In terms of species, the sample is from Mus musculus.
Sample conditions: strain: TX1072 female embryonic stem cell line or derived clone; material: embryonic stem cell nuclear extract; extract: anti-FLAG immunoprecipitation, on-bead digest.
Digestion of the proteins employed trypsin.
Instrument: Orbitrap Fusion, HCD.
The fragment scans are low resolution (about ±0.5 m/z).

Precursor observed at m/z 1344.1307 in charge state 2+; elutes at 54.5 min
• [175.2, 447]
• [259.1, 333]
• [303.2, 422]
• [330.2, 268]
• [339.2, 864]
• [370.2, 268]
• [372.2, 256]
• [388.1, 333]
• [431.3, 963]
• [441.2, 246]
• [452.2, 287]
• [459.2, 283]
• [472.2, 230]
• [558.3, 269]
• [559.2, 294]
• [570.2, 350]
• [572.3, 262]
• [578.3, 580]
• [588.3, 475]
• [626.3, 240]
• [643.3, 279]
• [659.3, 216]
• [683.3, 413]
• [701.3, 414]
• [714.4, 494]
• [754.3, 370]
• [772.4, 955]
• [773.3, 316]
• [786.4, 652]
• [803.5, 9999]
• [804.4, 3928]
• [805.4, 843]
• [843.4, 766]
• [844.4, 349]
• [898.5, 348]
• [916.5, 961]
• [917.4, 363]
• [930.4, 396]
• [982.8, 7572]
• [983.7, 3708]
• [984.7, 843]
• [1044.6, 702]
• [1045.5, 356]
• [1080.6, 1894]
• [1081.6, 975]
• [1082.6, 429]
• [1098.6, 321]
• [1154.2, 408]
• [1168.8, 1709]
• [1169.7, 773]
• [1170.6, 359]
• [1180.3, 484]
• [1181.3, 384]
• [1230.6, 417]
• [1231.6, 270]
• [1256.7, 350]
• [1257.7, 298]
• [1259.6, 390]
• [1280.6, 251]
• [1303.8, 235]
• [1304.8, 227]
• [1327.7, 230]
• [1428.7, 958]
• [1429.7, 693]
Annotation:
175.2: y1
303.2: y2
330.2: b3
431.3: y3
441.2: b4-H2O
459.2: b4
570.2: b5-H2O
578.3: y4
588.3: b5
683.3: b6-H2O
701.3: b6
754.3: b7-H2O
772.4: b7
773.3: b7 13C
786.4: y6-NH3
803.5: y6
804.4: y6 13C
843.4: b8
844.4: b8 13C
898.5: y7-H2O
916.5: y7
917.4: y7 13C
930.4: b9
1230.6: y10
1259.6: b13
1428.7: y12
Leading candidate: EAEEELAASGGQSPTGEQIPQFQQR (99%)
Molecular formula: C112H175N33O44 | Calculated mass: 2686.2471 Da | Precursor error: -0.1 ppm | Share of listed intensity explained: 47% | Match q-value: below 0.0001 | Measured neutral mass: 2686.247 Da | Stretches of unproven order: E1-E3, G10-S13, P14-T15, G16-Q18, P20-Q21